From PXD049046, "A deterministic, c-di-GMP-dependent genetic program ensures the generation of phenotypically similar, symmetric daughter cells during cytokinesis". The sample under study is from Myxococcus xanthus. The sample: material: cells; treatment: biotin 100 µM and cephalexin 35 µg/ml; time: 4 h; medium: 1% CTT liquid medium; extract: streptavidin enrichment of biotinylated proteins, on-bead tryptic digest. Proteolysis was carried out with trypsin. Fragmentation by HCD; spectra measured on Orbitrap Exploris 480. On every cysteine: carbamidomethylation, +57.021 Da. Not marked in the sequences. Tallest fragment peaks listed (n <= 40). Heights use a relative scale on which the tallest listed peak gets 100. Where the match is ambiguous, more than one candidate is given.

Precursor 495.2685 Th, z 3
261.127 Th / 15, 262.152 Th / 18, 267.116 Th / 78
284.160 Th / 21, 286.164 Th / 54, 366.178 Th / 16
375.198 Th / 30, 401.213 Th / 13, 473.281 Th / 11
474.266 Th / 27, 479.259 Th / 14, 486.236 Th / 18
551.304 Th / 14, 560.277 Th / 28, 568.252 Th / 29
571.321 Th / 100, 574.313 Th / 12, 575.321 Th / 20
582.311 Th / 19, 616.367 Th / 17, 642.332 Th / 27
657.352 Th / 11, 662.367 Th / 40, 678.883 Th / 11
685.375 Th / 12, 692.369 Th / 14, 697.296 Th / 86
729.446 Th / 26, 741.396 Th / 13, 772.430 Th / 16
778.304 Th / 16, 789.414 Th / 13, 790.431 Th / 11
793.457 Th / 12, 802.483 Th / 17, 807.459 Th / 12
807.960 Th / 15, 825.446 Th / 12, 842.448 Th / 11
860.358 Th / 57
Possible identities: {"IDHLYVTAPVAER": "99%"}
Theoretical neutral mass: 1482.7831 Da; Precursor error: +0.4 ppm; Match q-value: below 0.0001; Precursor neutral mass: 1482.784 Da; Stretches of unproven order: I1-H3, A11-R13
What each peak is: 375.198 = y3, 474.266 = y4, 571.321 = y5, 286.164 = y5^2+, 366.178 = b3, 479.259 = b4, 642.332 = b5, 741.396 = b6, 842.448 = b7, 825.446 = y8-NH3, 551.304 = y10-NH3^2+